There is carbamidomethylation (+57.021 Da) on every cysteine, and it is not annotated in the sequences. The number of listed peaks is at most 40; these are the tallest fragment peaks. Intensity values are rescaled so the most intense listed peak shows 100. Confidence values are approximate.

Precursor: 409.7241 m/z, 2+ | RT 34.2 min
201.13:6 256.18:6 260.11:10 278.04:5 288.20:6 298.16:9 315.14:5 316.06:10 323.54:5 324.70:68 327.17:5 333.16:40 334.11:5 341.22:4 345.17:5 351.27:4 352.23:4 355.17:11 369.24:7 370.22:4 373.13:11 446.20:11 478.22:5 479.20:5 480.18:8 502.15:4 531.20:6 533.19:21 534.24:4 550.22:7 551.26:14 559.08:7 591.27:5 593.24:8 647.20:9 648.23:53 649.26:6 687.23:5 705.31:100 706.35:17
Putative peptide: LGDSLWK (0.99)
Modified residues: none
Theoretical neutral mass: 817.4334 Da
Explained intensity: 70%
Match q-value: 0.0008
Observed mass: 817.434 Da
Peak assignments: [(315.14, "y2-H2O"), (316.06, "y2-NH3"), (324.70, "y5 2+"), (333.16, "y2"), (345.17, "a4"), (355.17, "b4-H2O"), (373.13, "b4"), (446.20, "y3"), (533.19, "y4"), (534.24, "y4 iso1"), (648.23, "y5"), (649.26, "y5 iso1"), (687.23, "y6-H2O"), (705.31, "y6"), (706.35, "y6 iso1")]

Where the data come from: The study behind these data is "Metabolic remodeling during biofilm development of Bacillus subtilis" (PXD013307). The biological source of the sample is Bacillus subtilis subsp. subtilis NCIB 3610 = ATCC 6051 = DSM 10. Conditions of this sample: strain: NCIB 3610; material: pellicle biofilm cells; time: 32 h. The digestion used trypsin. Fragmentation | HCD. The fragment scans are low resolution (about ±0.5 m/z).